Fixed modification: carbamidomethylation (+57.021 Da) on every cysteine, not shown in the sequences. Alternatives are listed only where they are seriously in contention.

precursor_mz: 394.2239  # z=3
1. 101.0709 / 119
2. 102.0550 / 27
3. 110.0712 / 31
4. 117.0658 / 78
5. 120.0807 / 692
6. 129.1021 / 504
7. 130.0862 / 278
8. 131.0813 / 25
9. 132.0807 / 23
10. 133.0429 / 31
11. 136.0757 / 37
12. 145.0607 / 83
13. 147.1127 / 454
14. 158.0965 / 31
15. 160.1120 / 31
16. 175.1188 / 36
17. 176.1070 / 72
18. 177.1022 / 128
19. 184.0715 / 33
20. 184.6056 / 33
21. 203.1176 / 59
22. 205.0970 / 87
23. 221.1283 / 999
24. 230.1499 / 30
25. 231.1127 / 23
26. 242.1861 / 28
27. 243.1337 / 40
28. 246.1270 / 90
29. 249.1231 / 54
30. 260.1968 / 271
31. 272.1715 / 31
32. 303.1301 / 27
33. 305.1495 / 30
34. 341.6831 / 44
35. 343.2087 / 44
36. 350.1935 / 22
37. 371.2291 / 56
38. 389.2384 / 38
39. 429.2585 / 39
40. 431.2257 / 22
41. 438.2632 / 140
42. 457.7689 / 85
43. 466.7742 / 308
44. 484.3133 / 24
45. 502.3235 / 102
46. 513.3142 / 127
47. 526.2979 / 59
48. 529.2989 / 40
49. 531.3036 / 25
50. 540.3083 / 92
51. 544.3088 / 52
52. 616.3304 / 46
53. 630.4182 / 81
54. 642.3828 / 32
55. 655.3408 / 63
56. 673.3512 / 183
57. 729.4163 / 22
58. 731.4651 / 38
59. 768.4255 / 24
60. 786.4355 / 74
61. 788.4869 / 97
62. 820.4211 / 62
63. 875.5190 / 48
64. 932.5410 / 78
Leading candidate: TFGSGTKLEIK
Match probability: 0.99
Chemical formula: C53H89N13O17
Error: -0.1 ppm
Cleavages seen: 10 of 10
Neutral mass: 1179.650 Da
Marked peaks: 102.0550 (immonium E), 117.0658 (int. GS-CO), 120.0807 (immonium F), 129.1021 (y1-H2O), 130.0862 (y1-NH3), 145.0607 (int. GS), 147.1127 (y1), 177.1022 (int. FG-CO), 205.0970 (int. FG), 221.1283 (a2), 230.1499 (int. TK), 231.1127 (b2-H2O), 242.1861 (y2-H2O), 243.1337 (int. LE), 249.1231 (b2), 260.1968 (y2), 303.1301 (int. GSGT), 371.2291 (y3-H2O), 389.2384 (y3), 429.2585 (y8-H2O++), 438.2632 (y8++), 457.7689 (y9-H2O++), 466.7742 (y9++), 484.3133 (y4-H2O), 502.3235 (y4), 531.3036 (y10-H2O++), 540.3083 (y10++), 630.4182 (y5), 731.4651 (y6), 788.4869 (y7), 875.5190 (y8), 932.5410 (y9)

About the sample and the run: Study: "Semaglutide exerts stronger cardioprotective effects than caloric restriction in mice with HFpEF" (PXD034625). The sample was obtained from Mus musculus. Conditions of this sample: material: blood plasma. Protease used: trypsin. The peptide ions were fragmented by HCD.